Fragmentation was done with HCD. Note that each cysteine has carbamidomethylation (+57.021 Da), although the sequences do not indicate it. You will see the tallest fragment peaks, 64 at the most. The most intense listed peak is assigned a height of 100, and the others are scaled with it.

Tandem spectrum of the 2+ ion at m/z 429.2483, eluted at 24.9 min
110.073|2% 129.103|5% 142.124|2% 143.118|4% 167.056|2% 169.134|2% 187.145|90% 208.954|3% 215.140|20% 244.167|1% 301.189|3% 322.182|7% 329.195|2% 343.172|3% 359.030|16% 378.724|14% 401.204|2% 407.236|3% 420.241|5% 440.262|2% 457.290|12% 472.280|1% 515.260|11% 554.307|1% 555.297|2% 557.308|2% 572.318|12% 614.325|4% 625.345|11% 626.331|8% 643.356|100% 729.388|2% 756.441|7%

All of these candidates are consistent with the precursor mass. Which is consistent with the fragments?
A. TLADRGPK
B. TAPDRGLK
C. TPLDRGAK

TLADRGPK, listed as A. The number of matched b and y ions is 12 for A, 2 for B and 2 for C.

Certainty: high
Fragment annotation:
129.103	y1-H2O
187.145	a2
215.140	b2
244.167	y2
301.189	y3
322.182	y6^2
343.172	internal ADR
378.724	y7^2
401.204	b4
420.241	prec-H2O^2
440.262	y4-NH3
457.290	y4
554.307	y5-H2O
557.308	b5
572.318	y5
614.325	b6
625.345	y6-H2O
626.331	y6-NH3
643.356	y6
756.441	y7